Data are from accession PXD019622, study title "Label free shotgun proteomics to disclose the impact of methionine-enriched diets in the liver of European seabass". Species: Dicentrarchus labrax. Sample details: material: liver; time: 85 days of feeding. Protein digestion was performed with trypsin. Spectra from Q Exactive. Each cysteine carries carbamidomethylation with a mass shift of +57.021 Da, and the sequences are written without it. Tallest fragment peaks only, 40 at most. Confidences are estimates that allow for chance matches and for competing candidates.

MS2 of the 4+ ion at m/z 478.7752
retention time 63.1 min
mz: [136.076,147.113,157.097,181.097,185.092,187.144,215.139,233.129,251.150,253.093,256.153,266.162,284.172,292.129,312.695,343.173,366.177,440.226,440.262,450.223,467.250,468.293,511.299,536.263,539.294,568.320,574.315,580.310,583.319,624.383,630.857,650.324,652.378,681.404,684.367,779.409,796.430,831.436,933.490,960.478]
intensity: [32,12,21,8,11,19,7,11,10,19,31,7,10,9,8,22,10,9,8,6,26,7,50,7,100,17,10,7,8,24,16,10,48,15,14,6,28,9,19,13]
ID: ADRPVILTIHDIGLNHK [almost certain, 99%]
Modifications: none
Formula: C85H142N26O24
Monoisotopic mass: 1911.0690 Da
Intensity explained: 73%
Cleavages seen: 12 of 16
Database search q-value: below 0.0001
Species: Dicentrarchus labrax
Annotated peaks: y1 at 147.113 | internal LT-CO at 187.144 | internal LT at 215.139 | internal IH at 251.150 | internal HD at 253.093 | y4++ at 256.153 | y2-H2O at 266.162 | y2 at 284.172 | b3 at 343.173 | internal IHD at 366.177 | b4 at 440.226 | y8++ at 467.250 | y4 at 511.299 | b5 at 539.294 | y5 at 568.320 | y10++ at 574.315 | a6 at 624.383 | y11++ at 630.857 | b6 at 652.378 | y6 at 681.404 | y7-NH3 at 779.409 | y7 at 796.430 | y8 at 933.490
Probably mixed in: SPYQEFTDHLAK (3+), giving b2 at 185.092 | y4 at 468.293 | y5 at 583.319 | y6 at 684.367 | y7 at 831.436 | y8 at 960.478